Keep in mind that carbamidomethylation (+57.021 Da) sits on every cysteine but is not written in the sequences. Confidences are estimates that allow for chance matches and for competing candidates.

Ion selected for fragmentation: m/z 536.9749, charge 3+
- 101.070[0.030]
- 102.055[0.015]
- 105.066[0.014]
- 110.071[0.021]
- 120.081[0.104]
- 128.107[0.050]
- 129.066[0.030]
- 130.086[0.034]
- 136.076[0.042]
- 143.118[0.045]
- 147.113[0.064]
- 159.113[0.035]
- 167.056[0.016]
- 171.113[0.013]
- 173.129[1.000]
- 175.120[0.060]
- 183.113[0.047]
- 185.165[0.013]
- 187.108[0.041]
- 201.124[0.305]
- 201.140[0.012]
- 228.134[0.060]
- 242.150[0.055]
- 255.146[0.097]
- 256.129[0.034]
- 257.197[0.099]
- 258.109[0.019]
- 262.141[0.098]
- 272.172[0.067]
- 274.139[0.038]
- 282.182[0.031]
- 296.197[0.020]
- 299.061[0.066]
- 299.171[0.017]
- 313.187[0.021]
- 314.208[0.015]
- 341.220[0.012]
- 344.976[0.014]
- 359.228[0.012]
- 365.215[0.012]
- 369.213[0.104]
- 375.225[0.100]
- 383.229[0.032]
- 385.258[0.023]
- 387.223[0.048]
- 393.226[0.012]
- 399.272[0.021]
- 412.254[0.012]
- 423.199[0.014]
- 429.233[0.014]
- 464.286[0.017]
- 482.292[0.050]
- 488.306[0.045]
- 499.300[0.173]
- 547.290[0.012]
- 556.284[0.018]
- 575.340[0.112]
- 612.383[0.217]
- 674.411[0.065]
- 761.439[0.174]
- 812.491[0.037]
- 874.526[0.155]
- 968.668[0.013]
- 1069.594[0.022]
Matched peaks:
612.38	y5
499.30	y4
255.15	y2-NH3
272.17	y2
175.12	y1
242.15	b3
812.49	y7
101.07	a2
129.07	b2
385.26	y3
1069.59	y10
313.19	b4
102.06	imm E
412.25	b5
Top candidate: AGIAVQEGASIINLPR (firm, 99%)
Theoretical neutral mass: 1607.8995 Da
Precursor mass error: +2.1 ppm
Matched intensity: 20%
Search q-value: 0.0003
Protein: Phosphatidylglycerol--prolipoprotein diacylglyceryl transferase (lgt, S6A7T4)
Location: 207-222
Precursor neutral mass: 1607.903 Da
Order taken from the database: A1-G2, E7-A9, S10-I11
Probably mixed in: SILSVSLLDK/2 at m/z 537.82, with y1 147.11, b2 201.12, y2 262.14, b3 314.21, y3 375.23, y4 488.31, y5 575.34, y6 674.41, y7 761.44, y8 874.53

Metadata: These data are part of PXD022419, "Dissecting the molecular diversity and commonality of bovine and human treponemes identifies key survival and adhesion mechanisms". Conditions of this sample: organism: Treponema pedis; material: cell pellet. The protein sample was treated with trypsin for digestion. MS instrument: Q Exactive.